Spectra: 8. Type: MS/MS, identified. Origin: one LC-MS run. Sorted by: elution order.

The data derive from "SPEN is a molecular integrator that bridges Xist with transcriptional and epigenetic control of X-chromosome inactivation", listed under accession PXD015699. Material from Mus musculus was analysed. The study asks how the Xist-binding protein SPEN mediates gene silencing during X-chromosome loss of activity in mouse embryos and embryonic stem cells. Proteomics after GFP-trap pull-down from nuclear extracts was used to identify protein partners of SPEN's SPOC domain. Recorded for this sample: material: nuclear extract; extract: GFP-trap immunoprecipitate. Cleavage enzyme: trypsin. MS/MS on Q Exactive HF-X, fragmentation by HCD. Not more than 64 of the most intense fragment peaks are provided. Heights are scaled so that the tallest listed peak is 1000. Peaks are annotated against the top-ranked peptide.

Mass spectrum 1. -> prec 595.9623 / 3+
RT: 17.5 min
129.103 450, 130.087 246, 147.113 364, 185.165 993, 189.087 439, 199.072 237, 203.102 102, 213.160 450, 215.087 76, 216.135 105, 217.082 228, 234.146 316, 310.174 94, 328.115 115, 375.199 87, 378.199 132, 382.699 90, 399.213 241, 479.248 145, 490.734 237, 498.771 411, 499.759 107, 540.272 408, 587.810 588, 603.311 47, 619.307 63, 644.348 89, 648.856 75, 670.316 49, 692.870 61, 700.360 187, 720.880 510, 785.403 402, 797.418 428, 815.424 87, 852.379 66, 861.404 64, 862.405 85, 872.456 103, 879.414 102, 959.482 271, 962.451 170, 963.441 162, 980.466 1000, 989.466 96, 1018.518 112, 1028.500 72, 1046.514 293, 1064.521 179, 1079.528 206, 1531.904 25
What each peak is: 147.113 = y1 +K; 375.199 = y4 +NGG; 603.311 = y6 +VE; 700.360 = y7 +P; 797.418 = y8 +P; 399.213 = y8++; 648.856 = y12++; 720.880 = y14++ +GS; 785.403 = y15++ +E; 217.082 = b2 +DT; 861.404 = b8; 989.466 = b9 +Q; 129.103 = y1-H2O; 130.087 = y1-NH3; 199.072 = b2-H2O; 328.115 = b3-H2O; 189.087 = a2
Sequences that fit:
- DTEGSSRKQPPVENGGK (99%)
Chemical formula: C72H120N24O29; Intensity explained: 36%; Neutral mass: 1784.865 Da

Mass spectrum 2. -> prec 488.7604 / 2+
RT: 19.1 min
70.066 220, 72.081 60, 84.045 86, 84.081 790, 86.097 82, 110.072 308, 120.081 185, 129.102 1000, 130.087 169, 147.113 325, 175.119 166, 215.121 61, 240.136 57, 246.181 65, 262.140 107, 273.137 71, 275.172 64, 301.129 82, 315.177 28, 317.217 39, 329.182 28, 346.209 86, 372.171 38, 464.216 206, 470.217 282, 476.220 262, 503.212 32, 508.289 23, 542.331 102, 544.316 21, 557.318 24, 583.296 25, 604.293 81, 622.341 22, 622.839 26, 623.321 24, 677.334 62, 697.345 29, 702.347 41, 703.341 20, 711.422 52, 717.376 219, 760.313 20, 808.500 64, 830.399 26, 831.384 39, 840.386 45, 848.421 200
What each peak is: 147.113 = y1 +K; 275.172 = y2 +Q; 346.209 = y3 +A; 604.293 = y5 +EE; 717.376 = y6 +L; 848.421 = y7 +M; 702.347 = b6; 830.399 = b7 +Q; 129.102 = y1-H2O; 130.087 = y1-NH3; 329.182 = y3-NH3; 831.384 = y7-NH3; 84.045 = Imm-E-H2O; 84.081 = Imm-K-NH3; 86.097 = Imm-L/I
Sequences that fit:
- KMLEEAQK (99%)
Chemical formula: C41H73N11O14S; Intensity explained: 53%; Neutral mass: 975.506 Da

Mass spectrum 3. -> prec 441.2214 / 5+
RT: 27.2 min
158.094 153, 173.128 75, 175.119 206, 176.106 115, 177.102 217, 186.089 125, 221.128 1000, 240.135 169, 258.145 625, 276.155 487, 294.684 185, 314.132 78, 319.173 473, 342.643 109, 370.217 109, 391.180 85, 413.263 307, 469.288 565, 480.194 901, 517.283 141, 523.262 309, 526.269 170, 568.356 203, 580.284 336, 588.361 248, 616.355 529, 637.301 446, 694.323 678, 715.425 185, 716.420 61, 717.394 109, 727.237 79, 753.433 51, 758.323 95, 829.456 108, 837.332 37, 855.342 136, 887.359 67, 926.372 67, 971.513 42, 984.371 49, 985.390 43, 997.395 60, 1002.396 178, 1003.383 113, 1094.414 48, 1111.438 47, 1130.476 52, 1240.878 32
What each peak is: 276.155 = y2 +EK; 391.180 = y3 +D; 758.323 = y6 +HET; 887.359 = y7 +E; 1002.396 = y8 +D; 1130.476 = y9 +K; 717.394 = b7; 258.145 = y2-H2O; 984.371 = y8-H2O; 985.390 = y8-NH3; 221.128 = a2; 370.217 = internal-VRGG
Sequences that fit:
- TFVRGGVVNAAKDEHETDEK (90%)
Chemical formula: C93H148N28O34; Intensity explained: 27%; Neutral mass: 2201.071 Da
Likely co-fragmented peptide: HGGGGGGFGGGGFGSR [z=3] - 175.119 = y1; 480.194 = b7; 637.301 = y7; 694.323 = y8; 855.342 = b12

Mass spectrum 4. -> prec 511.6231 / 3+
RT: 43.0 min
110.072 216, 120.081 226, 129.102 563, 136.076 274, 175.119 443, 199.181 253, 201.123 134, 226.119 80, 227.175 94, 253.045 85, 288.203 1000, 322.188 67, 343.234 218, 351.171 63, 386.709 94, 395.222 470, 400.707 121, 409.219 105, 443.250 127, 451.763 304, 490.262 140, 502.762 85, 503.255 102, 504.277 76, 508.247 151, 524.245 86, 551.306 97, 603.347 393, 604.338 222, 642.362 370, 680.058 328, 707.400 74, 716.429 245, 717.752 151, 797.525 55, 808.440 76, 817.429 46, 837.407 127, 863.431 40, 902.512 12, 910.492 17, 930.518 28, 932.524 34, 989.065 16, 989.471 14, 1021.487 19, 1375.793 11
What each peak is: 175.119 = y1 +R; 288.203 = y2 +I; 490.262 = y4 +SD; 603.347 = y5 +L; 716.429 = y6 +I; 817.429 = b7; 409.219 = b7++; 930.518 = b8 +I; 351.171 = b6-NH3++; 400.707 = b7-NH3++; 120.081 = Imm-F
Sequences that fit:
- RFGKDNVILSDIR (90%)
Chemical formula: C67H113N21O20; Intensity explained: 35%; Neutral mass: 1531.847 Da

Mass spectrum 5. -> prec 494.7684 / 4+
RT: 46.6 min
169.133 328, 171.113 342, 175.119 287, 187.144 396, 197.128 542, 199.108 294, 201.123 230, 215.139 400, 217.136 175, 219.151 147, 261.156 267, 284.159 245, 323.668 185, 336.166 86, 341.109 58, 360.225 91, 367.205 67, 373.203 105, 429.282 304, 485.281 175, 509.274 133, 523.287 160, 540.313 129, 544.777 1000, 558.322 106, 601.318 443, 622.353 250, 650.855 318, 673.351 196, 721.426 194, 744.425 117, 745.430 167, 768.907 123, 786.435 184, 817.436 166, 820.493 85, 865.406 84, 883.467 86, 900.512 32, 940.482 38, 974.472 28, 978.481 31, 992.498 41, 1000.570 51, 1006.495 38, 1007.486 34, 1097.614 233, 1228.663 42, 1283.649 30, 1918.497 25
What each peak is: 429.282 = y4; 558.322 = y5 +E; 673.351 = y6 +D; 786.435 = y7 +L; 1000.570 = y9 +TI; 1097.614 = y10 +P; 1228.663 = y11 +M; 215.139 = b2 +LT; 540.313 = y5-H2O; 197.128 = b2-H2O; 187.144 = a2; 336.166 = internal-PTH
Sequences that fit:
- LTPTPTHMPTILDEPGKK (90%)
Chemical formula: C88H146N22O27S; Intensity explained: 29%; Neutral mass: 1975.044 Da

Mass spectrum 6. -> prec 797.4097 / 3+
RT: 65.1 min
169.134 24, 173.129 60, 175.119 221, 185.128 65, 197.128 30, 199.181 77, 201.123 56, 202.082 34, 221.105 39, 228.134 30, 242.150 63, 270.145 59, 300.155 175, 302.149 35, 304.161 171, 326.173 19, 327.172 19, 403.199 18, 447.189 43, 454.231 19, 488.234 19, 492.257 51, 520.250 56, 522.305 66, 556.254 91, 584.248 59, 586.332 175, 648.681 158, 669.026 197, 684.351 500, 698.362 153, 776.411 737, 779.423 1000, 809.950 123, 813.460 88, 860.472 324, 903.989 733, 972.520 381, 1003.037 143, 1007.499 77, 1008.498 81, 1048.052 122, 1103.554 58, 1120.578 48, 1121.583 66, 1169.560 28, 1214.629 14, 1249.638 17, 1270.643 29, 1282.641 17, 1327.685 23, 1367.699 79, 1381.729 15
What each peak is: 175.119 = y1 +R; 522.305 = y4 +YIA; 326.173 = y5++ +E; 809.950 = y13++; 860.472 = y14++ +T; 903.989 = y15++ +S; 972.520 = y16++ +H; 1103.554 = y18++ +DM(ox); 185.128 = b2 +LA; 300.155 = b3 +D; 447.189 = b4 +M(ox); 584.248 = b5 +H; 520.250 = b5-CH4SO; 556.254 = a5
Sequences that fit:
- LADM(ox)HSTEISLQQRLEYIAR (90%)
Chemical formula: C102H168N30O34S; Intensity explained: 35%; Neutral mass: 2389.207 Da

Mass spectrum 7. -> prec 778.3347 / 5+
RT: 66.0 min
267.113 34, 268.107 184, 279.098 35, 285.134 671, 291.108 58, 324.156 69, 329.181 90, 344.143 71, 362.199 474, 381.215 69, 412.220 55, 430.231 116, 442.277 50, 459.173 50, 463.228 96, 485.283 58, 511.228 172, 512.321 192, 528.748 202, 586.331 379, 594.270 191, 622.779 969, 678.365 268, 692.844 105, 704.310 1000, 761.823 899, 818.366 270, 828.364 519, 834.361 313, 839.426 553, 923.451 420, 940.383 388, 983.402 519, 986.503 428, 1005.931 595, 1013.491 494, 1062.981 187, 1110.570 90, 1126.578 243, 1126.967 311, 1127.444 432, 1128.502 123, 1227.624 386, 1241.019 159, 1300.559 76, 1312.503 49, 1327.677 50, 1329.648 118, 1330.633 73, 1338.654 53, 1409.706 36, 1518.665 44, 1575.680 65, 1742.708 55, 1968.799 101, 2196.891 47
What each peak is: 362.199 = y6++; 463.228 = y8++ +SD; 528.748 = y9++ +M; 594.270 = y10++ +M; 622.779 = y11++ +G; 704.310 = y12++ +Y; 761.823 = y13++ +D; 818.366 = y14++ +L; 285.134 = b2 +FH; 511.228 = b4 +PE; 828.364 = b7 +PYG; 1300.559 = b11; 1126.967 = b19++; 1241.019 = b21++ +LD; 279.098 = internal-YD; 324.156 = internal-PEP; 344.143 = internal-DDL; 459.173 = internal-DDLD
Sequences that fit:
- FHPEPYGLEDDQRSMGYDDLDYGMMSDYGTARR (90%)
Chemical formula: C166H239N45O58S3; Intensity explained: 45%; Neutral mass: 3886.637 Da

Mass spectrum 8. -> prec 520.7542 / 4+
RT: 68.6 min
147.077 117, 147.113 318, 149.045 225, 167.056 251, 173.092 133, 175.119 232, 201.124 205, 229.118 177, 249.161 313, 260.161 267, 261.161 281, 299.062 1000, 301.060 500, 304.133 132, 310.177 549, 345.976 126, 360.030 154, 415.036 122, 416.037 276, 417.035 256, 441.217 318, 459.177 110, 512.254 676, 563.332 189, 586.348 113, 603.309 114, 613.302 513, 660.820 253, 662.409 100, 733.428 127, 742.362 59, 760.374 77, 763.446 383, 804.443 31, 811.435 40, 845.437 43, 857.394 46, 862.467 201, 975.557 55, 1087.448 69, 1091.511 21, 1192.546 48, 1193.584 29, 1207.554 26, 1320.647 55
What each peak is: 147.113 = y1 +K; 310.177 = y2 +Y; 441.217 = y3 +M; 512.254 = y4 +A; 613.302 = y5 +T; 760.374 = y6 +F; 733.428 = b6; 862.467 = b7 +E; 975.557 = b8 +L; 603.309 = b10++ +DD; 660.820 = b11++ +D; 147.077 = y2-NH3++; 742.362 = y6-H2O; 857.394 = y7-H2O; 1087.448 = y9-H2O; 845.437 = b7-NH3; 304.133 = internal-TAM
Sequences that fit:
- KTKDLFELDDDFTAMYK (99%)
Chemical formula: C94H142N20O31S; Intensity explained: 39%; Neutral mass: 2078.988 Da